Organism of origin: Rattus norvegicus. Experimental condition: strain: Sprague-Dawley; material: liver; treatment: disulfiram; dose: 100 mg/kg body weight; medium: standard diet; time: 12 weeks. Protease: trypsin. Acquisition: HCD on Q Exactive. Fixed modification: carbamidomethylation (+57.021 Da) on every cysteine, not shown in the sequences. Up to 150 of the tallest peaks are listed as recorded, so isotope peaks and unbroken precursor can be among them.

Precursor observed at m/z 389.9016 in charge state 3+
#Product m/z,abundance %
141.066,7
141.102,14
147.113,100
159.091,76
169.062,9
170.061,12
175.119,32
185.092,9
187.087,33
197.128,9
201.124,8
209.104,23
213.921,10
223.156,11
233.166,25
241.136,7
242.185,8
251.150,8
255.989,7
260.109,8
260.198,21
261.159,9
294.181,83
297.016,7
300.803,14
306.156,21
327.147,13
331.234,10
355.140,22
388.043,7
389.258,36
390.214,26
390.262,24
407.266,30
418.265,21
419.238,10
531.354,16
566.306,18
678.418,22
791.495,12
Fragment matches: 147.113 -> y1, 260.198 -> y2, 331.234 -> y3, 418.265 -> y4, 531.354 -> y5, 678.418 -> y6, 791.495 -> y7, 419.238 -> b8^2, 242.185 -> y2-18, 201.124 -> y4-17^2, 141.102 -> a2, 306.156 -> int(PAH), 566.306 -> int(PAHIF)
Leading candidate: APAHIFLSALK - 99%
Calculated mass: 1166.6812 Da; Matched intensity: 33%; Bonds covered: 7 of 10; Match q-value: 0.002; Source protein: Protein 4.2 (Epb42, A6HPL9); Location: 47-57; Species: Rattus norvegicus; Observed mass: 1166.683 Da; Order taken from the database: A1-H4